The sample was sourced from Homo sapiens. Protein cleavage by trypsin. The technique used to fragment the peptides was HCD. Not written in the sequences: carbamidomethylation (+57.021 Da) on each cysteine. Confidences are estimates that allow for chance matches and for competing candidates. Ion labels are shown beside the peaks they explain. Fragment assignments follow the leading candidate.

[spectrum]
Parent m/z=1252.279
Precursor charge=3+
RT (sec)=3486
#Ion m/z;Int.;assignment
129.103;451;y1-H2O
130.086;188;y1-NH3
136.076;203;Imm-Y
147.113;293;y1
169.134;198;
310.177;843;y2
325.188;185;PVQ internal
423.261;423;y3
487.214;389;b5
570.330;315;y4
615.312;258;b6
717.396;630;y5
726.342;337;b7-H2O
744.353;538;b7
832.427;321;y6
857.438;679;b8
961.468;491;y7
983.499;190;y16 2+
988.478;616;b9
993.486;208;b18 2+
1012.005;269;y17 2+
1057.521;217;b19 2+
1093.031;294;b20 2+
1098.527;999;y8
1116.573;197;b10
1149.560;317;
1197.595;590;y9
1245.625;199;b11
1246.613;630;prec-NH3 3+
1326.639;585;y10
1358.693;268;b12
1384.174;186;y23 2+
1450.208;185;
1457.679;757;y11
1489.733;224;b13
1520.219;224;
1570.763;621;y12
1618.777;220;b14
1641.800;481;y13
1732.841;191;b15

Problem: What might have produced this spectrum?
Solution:
#1 LGSNDKEIMKELMENGPVQALMEVHEDFFLYK, 99%

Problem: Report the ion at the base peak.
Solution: Ion: y8. m/z: 1098.527. Corresponds to the last 8 residues (HEDFFLYK), charge 1+.

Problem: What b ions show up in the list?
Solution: b5, b6, b7, b8, b9, b10, b11, b12, b13, b14, b15, b18, b19 and b20.

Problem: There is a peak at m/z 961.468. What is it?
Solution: At m/z 961.468 the ion is y7, which denotes the last 7 residues (EDFFLYK), charge 1+.

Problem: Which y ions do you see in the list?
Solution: y1, y2, y3, y4, y5, y6, y7, y8, y9, y10, y11, y12, y13, y16, y17 and y23.